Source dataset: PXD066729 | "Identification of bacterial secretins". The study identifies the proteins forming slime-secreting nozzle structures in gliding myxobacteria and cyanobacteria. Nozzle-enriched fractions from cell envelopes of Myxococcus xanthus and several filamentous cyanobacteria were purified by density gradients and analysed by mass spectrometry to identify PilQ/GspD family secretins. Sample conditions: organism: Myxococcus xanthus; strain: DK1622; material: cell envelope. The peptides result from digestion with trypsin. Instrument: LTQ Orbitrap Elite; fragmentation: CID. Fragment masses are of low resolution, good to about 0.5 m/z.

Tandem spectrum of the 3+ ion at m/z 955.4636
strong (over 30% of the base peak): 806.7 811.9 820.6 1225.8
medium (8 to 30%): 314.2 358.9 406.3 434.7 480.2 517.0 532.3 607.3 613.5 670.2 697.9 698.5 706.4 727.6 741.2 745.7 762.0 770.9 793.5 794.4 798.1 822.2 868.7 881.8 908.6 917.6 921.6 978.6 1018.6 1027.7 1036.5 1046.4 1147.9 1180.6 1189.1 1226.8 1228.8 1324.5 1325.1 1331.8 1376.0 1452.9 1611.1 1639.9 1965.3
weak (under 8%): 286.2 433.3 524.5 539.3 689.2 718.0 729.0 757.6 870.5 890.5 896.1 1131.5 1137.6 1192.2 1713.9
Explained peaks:
y(7) 793.5
y(8) 908.6
y(11) 1225.8
y(11)^2+ 613.5
y(13) 1452.9
b(2) 286.2
b(7) 917.6
b(12)^2+ 770.9
b(13) 1639.9
b(13)^2+ 820.6
b(17)^2+ 1036.5
b(21)^2+ 1228.8
y(8)-H2O 890.5
y(13)-H2O^2+ 718.0
b(12)-H2O^2+ 762.0
b(13)-H2O^2+ or b(13)-NH3^2+ 811.9
b(8)-H2O or b(17)-H2O^2+ 1027.7
y(11) iso1 1226.8
Proposed sequence: ERQQFVEQFYGQVPGYDVAVDFSR
Est. probability: 99%
Chemical formula: C130H186N34O40; Calculated mass: 2863.3566 Da; Bond coverage: 8 of 23; Protein: General secretion pathway protein D (gspD, Q1D9E0); Residues: 724-747; Precursor neutral mass: 2863.369 Da; Stretches of unproven order: E1-R2, Q3-E7, Q8-G11, P14-Y16, V18-D21, F22-R24